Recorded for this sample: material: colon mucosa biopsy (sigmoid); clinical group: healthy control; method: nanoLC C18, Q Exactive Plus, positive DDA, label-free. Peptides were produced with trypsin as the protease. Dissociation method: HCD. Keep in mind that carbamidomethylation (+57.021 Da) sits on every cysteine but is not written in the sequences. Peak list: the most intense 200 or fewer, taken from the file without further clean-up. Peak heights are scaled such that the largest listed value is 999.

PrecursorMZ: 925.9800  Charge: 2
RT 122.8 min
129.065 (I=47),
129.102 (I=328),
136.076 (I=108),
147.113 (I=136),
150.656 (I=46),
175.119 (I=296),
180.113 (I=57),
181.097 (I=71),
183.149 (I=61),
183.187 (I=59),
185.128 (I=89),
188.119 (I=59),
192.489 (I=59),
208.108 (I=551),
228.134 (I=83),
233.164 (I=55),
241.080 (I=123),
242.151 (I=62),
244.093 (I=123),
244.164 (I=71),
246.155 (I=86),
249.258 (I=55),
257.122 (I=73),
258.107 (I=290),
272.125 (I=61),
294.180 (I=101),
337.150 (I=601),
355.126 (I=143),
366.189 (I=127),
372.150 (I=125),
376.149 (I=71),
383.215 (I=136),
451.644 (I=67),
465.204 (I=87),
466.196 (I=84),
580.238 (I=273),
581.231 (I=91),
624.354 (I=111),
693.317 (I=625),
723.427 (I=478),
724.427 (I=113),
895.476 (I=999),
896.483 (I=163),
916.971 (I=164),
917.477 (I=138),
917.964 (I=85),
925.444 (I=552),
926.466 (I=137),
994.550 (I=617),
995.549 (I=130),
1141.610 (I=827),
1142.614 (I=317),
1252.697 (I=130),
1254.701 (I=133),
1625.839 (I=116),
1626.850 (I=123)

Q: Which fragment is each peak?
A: 175.119 -> y1 +R, 246.155 -> y2 +A, 383.215 -> y3 +H, 624.354 -> y5 +LQ, 723.427 -> y6 +V, 895.476 -> y8 +GD, 994.550 -> y9 +V, 1141.610 -> y10 +F, 1254.701 -> y11 +L, 1625.839 -> y14 +QEN, 366.189 -> y3-NH3, 208.108 -> b2-H2O, 337.150 -> b3-NH3, 466.196 -> b4-NH3, 580.238 -> b5-NH3, 693.317 -> b6-NH3, 916.971 -> prec-H2O++, 228.134 -> internal-NL, 242.151 -> internal-LQ, 244.093 -> internal-EN, 258.107 -> internal-QE, 272.125 -> internal-VGD, 372.150 -> internal-QEN, 724.427 -> y6 13C, 896.483 -> y8 13C, 917.477 -> prec-H2O++ 13C, 995.549 -> y9 13C, 1142.614 -> y10 13C, 1626.850 -> y14 13C

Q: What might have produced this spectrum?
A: QPQENLFVGDVLQHAR
Certainty: firm

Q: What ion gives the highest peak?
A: Identity of m/z 895.476: y8 - the last 8 residues (GDVLQHAR), charge 1+.

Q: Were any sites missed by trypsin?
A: It has none.

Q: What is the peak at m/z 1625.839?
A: It is y14 at m/z 1625.839: the last 14 residues (QENLFVGDVLQHAR), charge 1+.